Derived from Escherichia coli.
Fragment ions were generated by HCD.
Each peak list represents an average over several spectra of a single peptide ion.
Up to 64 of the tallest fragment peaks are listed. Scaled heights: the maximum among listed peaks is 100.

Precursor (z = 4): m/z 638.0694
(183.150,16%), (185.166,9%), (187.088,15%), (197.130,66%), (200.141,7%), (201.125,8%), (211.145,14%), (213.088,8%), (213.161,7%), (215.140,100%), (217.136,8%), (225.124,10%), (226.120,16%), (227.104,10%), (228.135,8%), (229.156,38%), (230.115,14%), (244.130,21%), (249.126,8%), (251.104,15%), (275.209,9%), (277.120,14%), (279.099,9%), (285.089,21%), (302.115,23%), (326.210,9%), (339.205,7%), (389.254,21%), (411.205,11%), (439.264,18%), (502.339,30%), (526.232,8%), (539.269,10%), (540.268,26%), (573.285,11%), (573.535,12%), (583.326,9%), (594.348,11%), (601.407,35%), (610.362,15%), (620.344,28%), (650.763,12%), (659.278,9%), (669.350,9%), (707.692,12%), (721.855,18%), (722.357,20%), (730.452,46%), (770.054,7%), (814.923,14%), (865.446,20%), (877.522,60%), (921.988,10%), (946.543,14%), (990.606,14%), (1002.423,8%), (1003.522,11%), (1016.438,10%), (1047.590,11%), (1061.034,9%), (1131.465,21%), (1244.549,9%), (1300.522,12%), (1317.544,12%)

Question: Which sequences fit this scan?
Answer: EIWDYLTHDEQELFEVINKK 99%

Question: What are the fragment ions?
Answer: int VI-CO (185.166), int IN-CO (200.141), int VI (213.161), a2 (215.140), b2-H2O (225.124), int IN (228.135), int FE-CO (249.126), int DY-CO (251.104), y2 (275.209), int FE (277.120), int DY (279.099), int WD (302.115), y3 (389.254), b3-H2O (411.205), y7^2 (439.264), y4 (502.339), b4-H2O (526.232), y5 (601.407), y16^3 (669.350), y17^3 (707.692), y6 (730.452), y13^2 (814.923), y14^2 (865.446), y7 (877.522), y15^2 (921.988), y8 (990.606), y16^2 (1003.522), y17^2 (1061.034)